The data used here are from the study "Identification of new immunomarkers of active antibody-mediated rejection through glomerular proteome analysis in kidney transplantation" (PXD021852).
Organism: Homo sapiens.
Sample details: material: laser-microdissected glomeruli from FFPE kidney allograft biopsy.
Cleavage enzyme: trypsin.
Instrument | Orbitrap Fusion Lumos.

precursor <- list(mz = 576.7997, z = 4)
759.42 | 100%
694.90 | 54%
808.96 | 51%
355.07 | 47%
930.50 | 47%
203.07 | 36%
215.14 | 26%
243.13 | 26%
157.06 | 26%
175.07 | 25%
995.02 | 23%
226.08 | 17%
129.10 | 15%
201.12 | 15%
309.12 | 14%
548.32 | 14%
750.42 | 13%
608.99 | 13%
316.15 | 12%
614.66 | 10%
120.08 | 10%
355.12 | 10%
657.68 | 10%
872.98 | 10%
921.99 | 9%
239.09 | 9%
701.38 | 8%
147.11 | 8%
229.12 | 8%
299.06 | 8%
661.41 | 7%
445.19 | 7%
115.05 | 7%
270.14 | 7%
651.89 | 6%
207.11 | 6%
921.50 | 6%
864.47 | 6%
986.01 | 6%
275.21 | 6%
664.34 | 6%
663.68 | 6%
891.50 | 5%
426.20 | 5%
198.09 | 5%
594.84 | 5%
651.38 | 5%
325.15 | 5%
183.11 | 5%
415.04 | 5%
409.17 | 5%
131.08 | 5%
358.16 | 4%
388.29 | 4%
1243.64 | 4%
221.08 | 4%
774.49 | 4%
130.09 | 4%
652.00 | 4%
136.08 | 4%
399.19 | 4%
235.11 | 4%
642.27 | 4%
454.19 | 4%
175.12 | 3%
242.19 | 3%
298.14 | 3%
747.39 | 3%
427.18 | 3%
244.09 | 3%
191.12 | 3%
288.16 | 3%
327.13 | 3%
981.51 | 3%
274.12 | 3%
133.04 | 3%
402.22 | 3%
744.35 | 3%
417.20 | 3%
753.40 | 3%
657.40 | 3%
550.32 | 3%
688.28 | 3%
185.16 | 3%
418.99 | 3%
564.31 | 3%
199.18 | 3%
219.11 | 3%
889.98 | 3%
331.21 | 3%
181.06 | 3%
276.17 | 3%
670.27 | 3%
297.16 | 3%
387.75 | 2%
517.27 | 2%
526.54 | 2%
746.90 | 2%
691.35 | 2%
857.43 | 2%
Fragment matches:
  147.11 y1
  275.21 y2
  388.29 y3
  548.32 y4
  661.41 y5
  331.21 y5^2
  774.49 y6
  387.75 y6^2
  594.84 y9^2
  651.38 y10^2
  694.90 y11^2
  759.42 y12^2
  808.96 y13^2
  872.98 y14^2
  930.50 y15^2
  995.02 y16^2
  663.68 y16^3
  701.38 y17^3
  203.07 b2
  316.15 b3
  445.19 b4
  688.28 b6
  129.10 y1-18
  130.09 y1-17
  750.42 y12-18^2
  864.47 y14-17^2
  921.50 y15-18^2
  921.99 y15-17^2
  986.01 y16-18^2
  298.14 b3-18
  427.18 b4-18
  670.27 b6-18
  175.07 a2
  288.16 a3
  417.20 a4
  183.11 internal SL-18
  201.12 internal SL
  215.14 internal LE-28
  226.08 internal S[Formyl]Q-18
  229.12 internal DL
  242.19 internal LK
  243.13 internal LE
  244.09 internal S[Formyl]Q
  274.12 internal IC[Carbamidomethyl]
  358.16 internal DLE
  402.22 internal C[Carbamidomethyl]LK
  133.04 imm. C(cam)
  651.89 y10^2 iso1
Call: SDLES[Formyl]QVESLREELIC[Carbamidomethyl]LKK [90%]
Mods: formylation on S5 and carbamidomethylation on C16
Chemical formula: C97H166N26O36S
Monoisotopic mass: 2303.1679 Da
Share of listed intensity explained: 67%
Taxon: Homo sapiens
Stretches of unproven order: S1-D2, R11-E13